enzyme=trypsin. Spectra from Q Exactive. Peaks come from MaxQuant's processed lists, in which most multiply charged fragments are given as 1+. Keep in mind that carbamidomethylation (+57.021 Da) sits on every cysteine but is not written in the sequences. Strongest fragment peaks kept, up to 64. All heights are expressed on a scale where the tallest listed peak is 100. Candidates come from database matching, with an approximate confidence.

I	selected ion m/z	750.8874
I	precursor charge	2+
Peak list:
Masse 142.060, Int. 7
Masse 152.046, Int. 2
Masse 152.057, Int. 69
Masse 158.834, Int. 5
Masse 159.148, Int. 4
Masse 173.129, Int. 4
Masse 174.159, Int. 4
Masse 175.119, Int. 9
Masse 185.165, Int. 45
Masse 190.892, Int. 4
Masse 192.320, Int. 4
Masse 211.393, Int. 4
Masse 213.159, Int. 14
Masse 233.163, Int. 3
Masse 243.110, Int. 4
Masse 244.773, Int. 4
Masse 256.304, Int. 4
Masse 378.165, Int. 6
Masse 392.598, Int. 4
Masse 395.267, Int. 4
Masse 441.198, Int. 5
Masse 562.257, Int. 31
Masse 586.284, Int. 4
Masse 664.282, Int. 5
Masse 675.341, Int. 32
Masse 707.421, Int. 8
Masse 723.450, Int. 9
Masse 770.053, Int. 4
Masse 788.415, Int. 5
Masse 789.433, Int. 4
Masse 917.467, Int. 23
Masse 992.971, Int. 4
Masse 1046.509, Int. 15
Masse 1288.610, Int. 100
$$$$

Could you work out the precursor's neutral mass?
1499.760 Da, found by subtracting 1.00728 from the m/z and multiplying the difference by 2.

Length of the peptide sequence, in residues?
15 residues in total.

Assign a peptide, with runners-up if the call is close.
LVGGGAEEIIANSDR, 0.99

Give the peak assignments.
175.119 y_1, 185.165 a_2, 213.159 b_2, 243.110 int GGGA, 562.257 y_5, 675.341 y_6, 917.467 y_8, 1046.509 y_9, 1288.610 y_13